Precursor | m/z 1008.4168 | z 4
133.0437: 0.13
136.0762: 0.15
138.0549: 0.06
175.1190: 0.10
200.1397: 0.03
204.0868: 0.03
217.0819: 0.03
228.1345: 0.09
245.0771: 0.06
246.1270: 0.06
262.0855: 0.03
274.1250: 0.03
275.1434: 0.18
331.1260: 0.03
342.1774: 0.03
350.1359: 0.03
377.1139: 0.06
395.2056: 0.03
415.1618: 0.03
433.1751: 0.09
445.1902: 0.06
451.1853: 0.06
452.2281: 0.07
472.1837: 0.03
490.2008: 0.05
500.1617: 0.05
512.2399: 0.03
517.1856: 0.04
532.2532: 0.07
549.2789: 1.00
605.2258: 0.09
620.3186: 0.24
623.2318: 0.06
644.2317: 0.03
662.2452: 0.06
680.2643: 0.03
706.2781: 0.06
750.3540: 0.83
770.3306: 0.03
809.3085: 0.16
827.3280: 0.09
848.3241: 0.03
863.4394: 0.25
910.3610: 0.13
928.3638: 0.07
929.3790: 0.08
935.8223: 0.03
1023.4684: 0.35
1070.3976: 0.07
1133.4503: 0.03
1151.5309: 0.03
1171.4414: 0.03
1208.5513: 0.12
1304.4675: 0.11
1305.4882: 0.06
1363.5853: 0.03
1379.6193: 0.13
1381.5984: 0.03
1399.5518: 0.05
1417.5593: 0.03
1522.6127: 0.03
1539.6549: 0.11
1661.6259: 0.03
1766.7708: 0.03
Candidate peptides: no confident match

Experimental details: The specimen is from Homo sapiens. Experimental condition: strain: HEK293T; material: recombinant protein purified from conditioned medium; genotype: wild type; protein: FBN1 N-terminal fragment. Digestion enzyme: trypsin. Setup: Q Exactive, HCD.